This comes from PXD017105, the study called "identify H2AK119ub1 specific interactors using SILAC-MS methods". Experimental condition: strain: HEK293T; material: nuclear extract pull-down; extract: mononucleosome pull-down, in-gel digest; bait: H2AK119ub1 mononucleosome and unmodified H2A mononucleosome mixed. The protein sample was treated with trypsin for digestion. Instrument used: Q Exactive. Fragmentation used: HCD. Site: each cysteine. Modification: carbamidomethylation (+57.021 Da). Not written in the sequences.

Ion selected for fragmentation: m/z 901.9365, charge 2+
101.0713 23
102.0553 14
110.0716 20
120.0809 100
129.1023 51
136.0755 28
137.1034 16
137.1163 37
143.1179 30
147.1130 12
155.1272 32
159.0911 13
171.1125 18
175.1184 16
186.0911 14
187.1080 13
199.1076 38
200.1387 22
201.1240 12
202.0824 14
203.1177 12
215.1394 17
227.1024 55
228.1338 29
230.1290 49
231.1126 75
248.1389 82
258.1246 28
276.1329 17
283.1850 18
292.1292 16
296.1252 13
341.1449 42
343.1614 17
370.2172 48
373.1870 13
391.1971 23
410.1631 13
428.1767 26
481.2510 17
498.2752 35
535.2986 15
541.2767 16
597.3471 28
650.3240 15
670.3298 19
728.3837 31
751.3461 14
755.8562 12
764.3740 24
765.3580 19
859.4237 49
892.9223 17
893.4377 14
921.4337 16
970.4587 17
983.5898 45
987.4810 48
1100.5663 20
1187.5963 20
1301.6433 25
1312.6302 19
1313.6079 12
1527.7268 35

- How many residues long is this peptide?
  The peptide has 16 residues.

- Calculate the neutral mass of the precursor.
  1801.858 Da, from (m/z − 1.00728) × 2.

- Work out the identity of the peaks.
  m/z 155.1272: y1 +K[+8.0142]
m/z 283.1850: y3 +GA
m/z 370.2172: y4 +S
m/z 498.2752: y5 +Q
m/z 597.3471: y6 +V
m/z 728.3837: y7 +M
m/z 859.4237: y8 +M
m/z 987.4810: y9 +Q
m/z 1100.5663: y10 +L
m/z 1187.5963: y11 +S
m/z 1301.6433: y12 +N
m/z 1527.7268: y14 +PE
m/z 764.3740: y14++
m/z 276.1329: b2 +QF
m/z 373.1870: b3 +P
m/z 137.1163: y1-H2O
m/z 481.2510: y5-NH3
m/z 970.4587: y9-NH3
m/z 755.8562: y14-NH3++
m/z 258.1246: b2-H2O
m/z 101.0713: a1
m/z 248.1389: a2
m/z 892.9223: parent-H2O++
m/z 199.1076: PE-CO internal
m/z 200.1387: VQ-CO internal
m/z 201.1240: SL internal
m/z 202.0824: NS internal
m/z 227.1024: PE internal
m/z 228.1338: VQ internal
m/z 341.1449: PEN internal
m/z 428.1767: PENS internal
m/z 102.0553: E immonium
m/z 120.0809: F immonium

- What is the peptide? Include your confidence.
  QFPENSLQMMVQSGAK[+8.0142] [confident, 99%]

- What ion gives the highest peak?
  The peak at m/z 120.0809 is assigned to F immonium, which represents the immonium ion of phenylalanine.